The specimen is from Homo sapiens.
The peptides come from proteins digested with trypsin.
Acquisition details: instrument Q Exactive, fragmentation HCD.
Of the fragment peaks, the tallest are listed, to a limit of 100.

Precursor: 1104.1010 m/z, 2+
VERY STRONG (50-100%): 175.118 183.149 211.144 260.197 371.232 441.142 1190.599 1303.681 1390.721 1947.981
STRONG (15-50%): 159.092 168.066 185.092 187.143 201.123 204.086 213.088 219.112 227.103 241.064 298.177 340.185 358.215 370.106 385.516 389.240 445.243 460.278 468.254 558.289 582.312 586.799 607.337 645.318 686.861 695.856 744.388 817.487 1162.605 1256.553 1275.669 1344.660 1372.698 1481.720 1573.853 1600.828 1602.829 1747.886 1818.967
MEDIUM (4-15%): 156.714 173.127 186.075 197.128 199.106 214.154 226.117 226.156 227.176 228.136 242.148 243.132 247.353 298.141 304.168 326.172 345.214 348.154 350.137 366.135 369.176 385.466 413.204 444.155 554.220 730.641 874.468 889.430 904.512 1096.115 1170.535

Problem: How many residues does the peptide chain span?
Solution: 19 residues long.

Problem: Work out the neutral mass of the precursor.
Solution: It is 2206.187 Da, since (m/z − 1.00728) × 2 gives that value.

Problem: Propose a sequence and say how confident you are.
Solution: RPFSQC(+57.02)LSTIISPLFAELK
Confidence: firm, 99%

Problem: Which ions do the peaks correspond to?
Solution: [(260.197, "y2"), (298.177, "internal ISP"), (348.154, "internal FAE"), (358.215, "internal PLF"), (371.232, "y3-H2O"), (389.240, "y3"), (445.243, "internal SPLF"), (460.278, "y4"), (558.289, "internal PLFAE"), (586.799, "b10-H2O^2"), (607.337, "y5"), (686.861, "b12-H2O^2"), (695.856, "b12^2"), (744.388, "b13^2"), (817.487, "y7"), (874.468, "b15^2"), (889.430, "b7"), (904.512, "y8"), (1162.605, "a10"), (1190.599, "b10"), (1303.681, "b11"), (1372.698, "b12-H2O"), (1390.721, "b12"), (1573.853, "y14-H2O"), (1600.828, "b14"), (1747.886, "b15"), (1818.967, "b16"), (1947.981, "b17")]

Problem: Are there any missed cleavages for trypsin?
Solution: Zero.